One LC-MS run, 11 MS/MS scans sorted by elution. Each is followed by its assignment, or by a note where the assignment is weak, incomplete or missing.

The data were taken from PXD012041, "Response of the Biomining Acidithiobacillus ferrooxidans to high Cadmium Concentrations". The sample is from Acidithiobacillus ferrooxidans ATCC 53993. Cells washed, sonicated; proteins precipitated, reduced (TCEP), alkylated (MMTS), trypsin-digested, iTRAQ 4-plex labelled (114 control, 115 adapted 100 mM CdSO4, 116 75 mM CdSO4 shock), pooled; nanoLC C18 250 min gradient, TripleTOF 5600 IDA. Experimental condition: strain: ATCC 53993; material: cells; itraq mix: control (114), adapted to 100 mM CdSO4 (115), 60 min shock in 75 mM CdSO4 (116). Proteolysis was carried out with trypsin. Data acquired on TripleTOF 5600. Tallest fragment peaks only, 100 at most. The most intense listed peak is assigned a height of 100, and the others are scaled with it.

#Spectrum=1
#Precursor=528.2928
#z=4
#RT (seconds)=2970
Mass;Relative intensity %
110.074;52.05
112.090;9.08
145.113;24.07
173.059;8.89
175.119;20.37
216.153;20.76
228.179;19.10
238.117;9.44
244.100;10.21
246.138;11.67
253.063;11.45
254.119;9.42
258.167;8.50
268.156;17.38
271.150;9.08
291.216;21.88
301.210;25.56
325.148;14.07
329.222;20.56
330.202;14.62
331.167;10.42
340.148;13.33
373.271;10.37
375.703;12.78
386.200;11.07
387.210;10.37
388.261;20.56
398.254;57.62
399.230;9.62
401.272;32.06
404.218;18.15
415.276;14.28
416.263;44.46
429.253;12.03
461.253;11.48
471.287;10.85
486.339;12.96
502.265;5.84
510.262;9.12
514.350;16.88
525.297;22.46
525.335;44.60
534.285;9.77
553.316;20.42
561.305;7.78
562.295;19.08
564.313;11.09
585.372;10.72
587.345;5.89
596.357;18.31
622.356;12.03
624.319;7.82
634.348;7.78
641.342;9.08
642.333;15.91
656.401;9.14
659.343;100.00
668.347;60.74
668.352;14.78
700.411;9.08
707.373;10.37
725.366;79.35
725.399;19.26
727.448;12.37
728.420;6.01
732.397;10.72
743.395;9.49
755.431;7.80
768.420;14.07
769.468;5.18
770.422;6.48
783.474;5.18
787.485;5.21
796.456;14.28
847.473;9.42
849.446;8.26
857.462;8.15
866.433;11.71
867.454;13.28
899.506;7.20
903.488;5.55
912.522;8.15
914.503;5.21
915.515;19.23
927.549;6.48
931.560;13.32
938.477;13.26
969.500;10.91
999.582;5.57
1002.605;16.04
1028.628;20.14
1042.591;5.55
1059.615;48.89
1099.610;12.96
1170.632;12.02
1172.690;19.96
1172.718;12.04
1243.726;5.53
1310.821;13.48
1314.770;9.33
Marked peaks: none
Assignment: unassigned
Measured neutral mass: 2109.142 Da

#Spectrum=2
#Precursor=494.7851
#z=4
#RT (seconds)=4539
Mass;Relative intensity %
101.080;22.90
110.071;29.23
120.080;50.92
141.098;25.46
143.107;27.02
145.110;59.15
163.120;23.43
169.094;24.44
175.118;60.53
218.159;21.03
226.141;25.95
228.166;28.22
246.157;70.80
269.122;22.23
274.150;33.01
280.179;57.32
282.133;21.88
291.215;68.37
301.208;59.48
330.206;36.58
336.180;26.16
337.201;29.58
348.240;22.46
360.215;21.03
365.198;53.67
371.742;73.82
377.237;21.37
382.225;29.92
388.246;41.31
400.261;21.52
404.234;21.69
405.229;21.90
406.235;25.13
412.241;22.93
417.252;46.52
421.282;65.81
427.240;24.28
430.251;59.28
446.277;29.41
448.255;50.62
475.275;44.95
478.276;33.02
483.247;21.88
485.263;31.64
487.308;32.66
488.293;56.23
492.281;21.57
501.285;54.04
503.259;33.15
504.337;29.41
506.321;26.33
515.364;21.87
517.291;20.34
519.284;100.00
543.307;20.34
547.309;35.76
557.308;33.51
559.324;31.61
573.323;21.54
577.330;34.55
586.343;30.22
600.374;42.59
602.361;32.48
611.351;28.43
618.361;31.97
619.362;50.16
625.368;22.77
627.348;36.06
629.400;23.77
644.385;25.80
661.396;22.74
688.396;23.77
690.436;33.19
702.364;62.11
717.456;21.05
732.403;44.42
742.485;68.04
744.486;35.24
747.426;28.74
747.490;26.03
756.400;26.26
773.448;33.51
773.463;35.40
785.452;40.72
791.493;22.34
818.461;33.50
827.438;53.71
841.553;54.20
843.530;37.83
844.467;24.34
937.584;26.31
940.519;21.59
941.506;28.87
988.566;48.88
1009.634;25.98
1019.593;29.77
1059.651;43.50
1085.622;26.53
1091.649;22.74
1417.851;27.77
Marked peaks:
246.157 b1
175.118 y1
145.110 intact tag
827.438 y7-17
988.566 prec^2
627.348 y5-17
773.463 b5-18
690.436 b4
602.361 b9^2
1019.593 b7
756.400 y6-17
644.385 y5
844.467 y7
791.493 b5
940.519 y8-17
218.159 a1
Assignment: (+144.10)-TK(+144.10)TATVELAERLEAR [80%]
Measured neutral mass: 1975.111 Da

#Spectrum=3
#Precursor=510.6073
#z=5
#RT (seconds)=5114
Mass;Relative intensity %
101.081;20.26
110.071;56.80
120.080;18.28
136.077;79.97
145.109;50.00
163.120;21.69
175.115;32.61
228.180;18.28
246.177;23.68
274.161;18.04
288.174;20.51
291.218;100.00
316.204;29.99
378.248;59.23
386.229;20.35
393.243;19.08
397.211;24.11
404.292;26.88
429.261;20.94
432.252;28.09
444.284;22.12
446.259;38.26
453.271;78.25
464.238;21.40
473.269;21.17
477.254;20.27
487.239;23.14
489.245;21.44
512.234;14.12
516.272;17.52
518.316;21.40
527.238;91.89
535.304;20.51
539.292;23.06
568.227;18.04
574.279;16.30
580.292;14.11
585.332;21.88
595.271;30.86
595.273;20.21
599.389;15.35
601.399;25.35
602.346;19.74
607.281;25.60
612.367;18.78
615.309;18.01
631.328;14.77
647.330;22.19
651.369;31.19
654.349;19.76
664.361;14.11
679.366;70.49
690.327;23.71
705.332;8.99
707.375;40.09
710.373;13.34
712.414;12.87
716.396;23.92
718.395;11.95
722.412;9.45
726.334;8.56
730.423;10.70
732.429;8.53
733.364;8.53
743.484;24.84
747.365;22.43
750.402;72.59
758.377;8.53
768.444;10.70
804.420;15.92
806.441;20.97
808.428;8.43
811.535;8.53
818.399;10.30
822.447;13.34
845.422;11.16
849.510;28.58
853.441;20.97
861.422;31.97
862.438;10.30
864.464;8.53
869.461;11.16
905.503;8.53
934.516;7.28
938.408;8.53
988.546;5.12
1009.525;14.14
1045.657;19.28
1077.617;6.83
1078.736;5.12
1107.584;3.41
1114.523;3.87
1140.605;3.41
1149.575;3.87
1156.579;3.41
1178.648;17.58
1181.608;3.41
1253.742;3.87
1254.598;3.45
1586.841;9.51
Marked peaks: none
Assignment: no peptide assigned
Measured neutral mass: 2548.000 Da

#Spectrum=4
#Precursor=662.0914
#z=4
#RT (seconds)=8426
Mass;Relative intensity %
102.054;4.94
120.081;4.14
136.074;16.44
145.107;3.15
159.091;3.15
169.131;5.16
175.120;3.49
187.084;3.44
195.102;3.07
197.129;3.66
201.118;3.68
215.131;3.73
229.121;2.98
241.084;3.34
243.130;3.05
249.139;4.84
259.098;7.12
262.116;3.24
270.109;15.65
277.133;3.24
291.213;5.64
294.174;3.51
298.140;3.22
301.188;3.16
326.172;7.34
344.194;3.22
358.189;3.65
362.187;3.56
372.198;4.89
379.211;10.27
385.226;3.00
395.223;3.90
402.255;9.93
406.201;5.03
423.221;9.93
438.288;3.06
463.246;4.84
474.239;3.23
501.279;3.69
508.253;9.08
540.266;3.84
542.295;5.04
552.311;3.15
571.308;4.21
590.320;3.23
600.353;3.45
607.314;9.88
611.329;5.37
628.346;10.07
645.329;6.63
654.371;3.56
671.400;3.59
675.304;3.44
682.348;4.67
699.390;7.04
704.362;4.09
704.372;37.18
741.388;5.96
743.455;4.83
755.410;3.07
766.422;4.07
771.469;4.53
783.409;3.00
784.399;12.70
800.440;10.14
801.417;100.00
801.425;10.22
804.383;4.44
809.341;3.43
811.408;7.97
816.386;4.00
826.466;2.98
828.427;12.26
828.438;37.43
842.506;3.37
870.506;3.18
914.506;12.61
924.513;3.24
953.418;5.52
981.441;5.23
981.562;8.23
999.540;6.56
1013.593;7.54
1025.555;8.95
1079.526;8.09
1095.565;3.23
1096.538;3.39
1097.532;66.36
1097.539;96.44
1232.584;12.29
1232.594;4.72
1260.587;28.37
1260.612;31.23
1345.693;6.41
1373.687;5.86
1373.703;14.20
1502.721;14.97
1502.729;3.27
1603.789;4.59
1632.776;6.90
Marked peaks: none
Assignment: unidentified
Measured neutral mass: 2644.336 Da
Part of the spectrum fits: (+144.10)-TRPEAEPGDYLEEVLPPVEFGR/4 at m/z 661.84, with y1 175.120, y3 379.211, b2 402.255, y4 508.253, b5 699.390, y6 704.372, y7 801.425, b6 828.438, y8 914.506, b9 1097.532, b11 1373.687, b12 1502.721

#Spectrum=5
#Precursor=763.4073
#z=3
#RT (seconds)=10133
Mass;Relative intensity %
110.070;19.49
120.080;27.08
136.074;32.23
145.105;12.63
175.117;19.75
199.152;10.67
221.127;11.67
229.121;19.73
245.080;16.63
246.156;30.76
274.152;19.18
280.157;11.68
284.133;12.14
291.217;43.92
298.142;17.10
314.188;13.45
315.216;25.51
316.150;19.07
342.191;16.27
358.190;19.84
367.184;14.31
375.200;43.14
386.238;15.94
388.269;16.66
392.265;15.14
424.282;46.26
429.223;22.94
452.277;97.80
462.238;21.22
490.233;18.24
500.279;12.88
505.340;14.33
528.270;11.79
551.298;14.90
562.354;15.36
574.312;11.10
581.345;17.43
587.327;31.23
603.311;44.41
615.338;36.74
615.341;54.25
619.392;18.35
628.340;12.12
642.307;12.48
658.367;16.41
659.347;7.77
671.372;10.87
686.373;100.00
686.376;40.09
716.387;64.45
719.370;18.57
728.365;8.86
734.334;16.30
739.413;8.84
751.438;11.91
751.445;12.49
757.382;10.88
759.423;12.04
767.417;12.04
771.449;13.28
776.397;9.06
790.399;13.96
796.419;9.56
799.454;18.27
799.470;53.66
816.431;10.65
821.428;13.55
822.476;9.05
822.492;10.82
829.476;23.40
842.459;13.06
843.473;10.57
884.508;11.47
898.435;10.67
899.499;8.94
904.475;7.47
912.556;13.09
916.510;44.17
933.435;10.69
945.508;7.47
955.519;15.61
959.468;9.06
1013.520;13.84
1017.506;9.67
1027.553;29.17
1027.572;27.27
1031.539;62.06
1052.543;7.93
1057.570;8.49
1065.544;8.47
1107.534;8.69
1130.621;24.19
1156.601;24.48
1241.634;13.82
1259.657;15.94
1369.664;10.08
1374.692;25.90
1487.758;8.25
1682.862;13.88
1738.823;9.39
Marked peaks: none
Assignment: no peptide assigned
Measured neutral mass: 2287.200 Da
Part of the spectrum fits: (+144.10)-GLHYAIIDEVDSILIDEAR/3 at m/z 762.75, with y2 246.156, b2 315.216, y3 375.200, b3 452.277, y5 603.311, b4 615.338, b5 686.373, b6 799.454, y7 829.476, y8 916.510, b8 1027.572, y9 1031.539, y13 1487.758

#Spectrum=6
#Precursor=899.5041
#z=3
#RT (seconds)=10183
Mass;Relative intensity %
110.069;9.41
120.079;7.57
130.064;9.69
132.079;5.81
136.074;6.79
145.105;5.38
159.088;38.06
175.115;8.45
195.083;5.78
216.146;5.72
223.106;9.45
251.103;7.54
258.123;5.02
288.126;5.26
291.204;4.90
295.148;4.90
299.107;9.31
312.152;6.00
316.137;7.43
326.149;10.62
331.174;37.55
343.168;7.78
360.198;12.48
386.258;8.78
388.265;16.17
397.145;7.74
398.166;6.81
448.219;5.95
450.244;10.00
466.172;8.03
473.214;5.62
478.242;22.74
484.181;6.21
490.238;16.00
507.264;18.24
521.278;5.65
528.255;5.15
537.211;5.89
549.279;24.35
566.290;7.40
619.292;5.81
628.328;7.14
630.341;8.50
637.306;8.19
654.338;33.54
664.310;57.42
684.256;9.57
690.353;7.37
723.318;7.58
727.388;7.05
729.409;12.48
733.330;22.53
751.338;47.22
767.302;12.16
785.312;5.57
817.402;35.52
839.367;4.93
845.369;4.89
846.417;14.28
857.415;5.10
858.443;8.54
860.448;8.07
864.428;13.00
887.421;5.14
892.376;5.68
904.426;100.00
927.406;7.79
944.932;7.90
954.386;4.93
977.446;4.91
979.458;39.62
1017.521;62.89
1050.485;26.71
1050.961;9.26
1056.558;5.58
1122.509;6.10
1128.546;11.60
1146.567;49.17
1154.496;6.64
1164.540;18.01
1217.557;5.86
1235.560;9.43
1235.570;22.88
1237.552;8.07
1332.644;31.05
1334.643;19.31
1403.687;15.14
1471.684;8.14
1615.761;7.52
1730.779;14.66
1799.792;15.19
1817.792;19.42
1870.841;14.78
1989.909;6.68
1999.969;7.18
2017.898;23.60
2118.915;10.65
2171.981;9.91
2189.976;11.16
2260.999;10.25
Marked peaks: none
Assignment: unassigned
Measured neutral mass: 2695.490 Da

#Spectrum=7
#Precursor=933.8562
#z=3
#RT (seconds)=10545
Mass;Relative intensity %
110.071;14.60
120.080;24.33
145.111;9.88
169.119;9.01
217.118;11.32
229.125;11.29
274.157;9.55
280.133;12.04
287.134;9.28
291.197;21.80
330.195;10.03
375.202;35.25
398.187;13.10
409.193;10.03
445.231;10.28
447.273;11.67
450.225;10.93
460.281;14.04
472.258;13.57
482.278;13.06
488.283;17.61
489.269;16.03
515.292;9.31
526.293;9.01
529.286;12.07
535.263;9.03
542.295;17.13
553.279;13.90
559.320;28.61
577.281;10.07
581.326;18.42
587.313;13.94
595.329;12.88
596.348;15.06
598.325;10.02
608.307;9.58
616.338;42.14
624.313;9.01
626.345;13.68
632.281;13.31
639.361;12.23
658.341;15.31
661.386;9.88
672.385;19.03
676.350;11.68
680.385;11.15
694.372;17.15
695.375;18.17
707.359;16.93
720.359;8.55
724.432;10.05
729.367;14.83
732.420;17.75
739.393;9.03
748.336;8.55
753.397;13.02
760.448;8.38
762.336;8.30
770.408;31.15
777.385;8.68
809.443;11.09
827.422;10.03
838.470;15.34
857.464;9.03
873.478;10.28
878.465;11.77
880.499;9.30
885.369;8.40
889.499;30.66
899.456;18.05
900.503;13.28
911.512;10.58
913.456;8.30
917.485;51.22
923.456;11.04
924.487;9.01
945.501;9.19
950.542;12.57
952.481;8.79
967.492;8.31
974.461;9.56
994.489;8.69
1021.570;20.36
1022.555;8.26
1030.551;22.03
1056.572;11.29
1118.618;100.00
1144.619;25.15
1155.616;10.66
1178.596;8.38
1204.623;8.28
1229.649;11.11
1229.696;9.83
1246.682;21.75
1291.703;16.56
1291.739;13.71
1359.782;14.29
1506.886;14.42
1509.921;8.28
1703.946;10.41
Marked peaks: none
Assignment: unassigned
Measured neutral mass: 2798.547 Da

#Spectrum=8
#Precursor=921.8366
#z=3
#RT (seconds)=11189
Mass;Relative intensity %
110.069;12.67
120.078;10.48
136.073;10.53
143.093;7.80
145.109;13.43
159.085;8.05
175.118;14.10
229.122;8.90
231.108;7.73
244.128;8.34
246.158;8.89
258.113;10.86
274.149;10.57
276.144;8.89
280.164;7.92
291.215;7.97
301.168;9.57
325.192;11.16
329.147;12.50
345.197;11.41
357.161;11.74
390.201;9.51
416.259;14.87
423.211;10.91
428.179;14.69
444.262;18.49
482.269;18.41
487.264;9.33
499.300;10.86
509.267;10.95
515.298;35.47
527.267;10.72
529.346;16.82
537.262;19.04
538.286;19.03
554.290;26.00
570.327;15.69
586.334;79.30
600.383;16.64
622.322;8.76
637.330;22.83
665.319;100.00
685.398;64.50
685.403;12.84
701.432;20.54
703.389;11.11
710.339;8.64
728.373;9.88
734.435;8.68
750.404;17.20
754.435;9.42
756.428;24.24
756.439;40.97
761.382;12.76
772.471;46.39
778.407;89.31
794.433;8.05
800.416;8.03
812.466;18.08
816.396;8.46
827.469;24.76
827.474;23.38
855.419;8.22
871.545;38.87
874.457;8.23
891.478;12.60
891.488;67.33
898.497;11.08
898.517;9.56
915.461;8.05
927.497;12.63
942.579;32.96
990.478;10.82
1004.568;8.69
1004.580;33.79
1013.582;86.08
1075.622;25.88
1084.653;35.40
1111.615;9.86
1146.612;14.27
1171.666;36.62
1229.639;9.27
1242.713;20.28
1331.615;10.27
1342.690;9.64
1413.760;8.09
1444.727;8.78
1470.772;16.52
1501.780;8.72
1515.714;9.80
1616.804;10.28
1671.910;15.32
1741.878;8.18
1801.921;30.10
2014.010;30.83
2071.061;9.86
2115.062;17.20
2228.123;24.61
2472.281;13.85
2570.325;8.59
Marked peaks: none
Assignment: no reliable match
Measured neutral mass: 2762.488 Da

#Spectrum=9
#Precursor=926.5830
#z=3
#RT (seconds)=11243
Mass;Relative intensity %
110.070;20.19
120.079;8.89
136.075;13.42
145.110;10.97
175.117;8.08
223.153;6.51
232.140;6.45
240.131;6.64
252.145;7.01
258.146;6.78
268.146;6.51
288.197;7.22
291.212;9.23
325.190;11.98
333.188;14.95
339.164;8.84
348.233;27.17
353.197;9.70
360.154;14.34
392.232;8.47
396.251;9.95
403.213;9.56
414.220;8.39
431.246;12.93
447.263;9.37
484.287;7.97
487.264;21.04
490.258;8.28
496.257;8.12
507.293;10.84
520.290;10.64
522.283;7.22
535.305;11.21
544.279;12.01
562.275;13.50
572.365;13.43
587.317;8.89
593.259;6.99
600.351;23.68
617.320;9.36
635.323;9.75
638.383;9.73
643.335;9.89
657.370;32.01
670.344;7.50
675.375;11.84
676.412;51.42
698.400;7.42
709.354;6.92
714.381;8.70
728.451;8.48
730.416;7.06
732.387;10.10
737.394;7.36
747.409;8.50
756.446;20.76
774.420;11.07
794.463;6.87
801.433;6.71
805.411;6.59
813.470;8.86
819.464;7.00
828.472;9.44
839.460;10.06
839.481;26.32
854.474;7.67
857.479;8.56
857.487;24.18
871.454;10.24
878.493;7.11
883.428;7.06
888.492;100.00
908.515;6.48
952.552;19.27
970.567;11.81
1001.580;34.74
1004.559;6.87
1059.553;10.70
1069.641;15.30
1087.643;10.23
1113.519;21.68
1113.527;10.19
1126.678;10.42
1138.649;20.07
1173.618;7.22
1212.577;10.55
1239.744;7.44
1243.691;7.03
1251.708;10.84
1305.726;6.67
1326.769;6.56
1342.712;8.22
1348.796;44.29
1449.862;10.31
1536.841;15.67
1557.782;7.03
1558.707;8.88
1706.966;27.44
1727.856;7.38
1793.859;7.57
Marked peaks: none
Assignment: no reliable match
Measured neutral mass: 2776.727 Da

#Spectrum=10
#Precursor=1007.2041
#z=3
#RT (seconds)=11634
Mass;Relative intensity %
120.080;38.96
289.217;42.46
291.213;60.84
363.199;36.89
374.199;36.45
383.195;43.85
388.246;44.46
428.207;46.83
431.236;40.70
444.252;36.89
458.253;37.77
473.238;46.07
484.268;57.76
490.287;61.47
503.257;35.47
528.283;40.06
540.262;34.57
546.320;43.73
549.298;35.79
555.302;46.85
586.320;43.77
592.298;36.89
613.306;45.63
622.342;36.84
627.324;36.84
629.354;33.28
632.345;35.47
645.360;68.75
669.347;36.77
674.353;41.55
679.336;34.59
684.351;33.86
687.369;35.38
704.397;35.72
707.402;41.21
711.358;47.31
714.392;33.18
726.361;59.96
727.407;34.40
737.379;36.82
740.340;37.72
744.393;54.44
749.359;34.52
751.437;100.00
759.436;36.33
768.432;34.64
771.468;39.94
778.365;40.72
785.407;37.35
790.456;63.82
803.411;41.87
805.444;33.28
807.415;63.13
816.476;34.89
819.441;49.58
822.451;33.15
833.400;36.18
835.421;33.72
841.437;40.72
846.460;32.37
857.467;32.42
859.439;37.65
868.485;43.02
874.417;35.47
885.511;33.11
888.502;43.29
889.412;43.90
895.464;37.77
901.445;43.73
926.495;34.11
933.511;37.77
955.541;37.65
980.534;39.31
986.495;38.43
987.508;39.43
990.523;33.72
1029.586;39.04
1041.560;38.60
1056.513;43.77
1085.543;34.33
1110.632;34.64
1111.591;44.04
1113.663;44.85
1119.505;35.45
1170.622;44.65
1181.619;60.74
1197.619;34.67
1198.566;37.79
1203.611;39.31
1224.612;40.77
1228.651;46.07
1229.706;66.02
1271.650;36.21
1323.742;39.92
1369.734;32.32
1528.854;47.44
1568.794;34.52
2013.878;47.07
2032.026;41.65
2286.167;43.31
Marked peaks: none
Assignment: no peptide assigned
Measured neutral mass: 3018.590 Da

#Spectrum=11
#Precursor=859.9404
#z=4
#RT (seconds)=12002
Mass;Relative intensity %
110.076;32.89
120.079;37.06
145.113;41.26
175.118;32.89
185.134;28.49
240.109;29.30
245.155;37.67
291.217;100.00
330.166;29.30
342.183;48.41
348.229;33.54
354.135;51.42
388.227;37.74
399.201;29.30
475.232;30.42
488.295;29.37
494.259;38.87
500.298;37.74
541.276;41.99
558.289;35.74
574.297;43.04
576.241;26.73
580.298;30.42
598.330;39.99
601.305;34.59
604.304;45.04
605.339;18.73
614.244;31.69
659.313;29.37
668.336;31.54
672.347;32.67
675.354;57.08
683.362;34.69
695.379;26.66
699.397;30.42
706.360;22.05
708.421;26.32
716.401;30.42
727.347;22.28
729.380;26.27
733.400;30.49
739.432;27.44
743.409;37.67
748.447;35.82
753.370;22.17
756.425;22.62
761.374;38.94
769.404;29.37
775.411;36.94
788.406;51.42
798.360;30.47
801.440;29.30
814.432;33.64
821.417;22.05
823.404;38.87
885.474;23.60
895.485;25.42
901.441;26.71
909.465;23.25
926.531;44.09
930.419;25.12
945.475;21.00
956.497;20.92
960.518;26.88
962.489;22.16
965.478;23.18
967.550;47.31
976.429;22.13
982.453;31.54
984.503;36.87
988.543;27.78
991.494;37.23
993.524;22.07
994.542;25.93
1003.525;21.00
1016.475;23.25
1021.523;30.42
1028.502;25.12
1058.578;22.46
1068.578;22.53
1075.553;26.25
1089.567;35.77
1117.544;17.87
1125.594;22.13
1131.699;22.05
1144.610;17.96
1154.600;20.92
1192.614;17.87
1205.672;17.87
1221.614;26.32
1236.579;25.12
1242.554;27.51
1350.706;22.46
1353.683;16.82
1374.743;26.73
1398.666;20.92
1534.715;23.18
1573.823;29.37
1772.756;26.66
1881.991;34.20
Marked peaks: none
Assignment: unknown
Measured neutral mass: 3435.732 Da